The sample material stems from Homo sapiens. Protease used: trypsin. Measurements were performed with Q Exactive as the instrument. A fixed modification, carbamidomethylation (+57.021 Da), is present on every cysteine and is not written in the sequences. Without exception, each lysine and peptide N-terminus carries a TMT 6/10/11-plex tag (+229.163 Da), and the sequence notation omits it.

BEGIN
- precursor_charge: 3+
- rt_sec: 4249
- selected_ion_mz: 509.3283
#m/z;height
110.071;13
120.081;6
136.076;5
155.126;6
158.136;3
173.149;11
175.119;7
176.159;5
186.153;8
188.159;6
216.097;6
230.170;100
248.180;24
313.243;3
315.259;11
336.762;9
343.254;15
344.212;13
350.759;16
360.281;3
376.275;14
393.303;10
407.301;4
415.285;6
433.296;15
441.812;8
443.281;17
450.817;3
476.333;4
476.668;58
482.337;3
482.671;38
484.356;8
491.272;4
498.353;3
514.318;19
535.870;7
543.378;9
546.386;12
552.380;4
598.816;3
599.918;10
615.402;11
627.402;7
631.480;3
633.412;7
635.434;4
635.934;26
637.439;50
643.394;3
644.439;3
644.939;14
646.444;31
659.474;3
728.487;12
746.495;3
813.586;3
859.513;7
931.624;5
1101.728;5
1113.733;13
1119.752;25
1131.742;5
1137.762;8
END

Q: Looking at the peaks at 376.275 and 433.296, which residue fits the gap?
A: The interval measures 57.021 and matches glycine (G), residue mass 57.021.

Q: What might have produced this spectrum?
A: LKIS(ph)LGK (probable)

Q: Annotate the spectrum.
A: 230.170 = tag ion; 476.668 = parent-H3PO4+++; 350.759 = b2++; 433.296 = y2; 343.254 = b1; 376.275 = y1; 728.487 = y5-H3PO4; 315.259 = a1; 615.402 = y4-H3PO4; 543.378 = y6-H3PO4++; 441.812 = b4-H3PO4++; 415.285 = y2-H2O; 407.301 = b3++; 498.353 = b5-H3PO4++

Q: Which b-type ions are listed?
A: b1, b2 and b3.

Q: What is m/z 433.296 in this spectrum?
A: Peak m/z 433.296 -> y2: the last 2 residues (GK), charge 1+.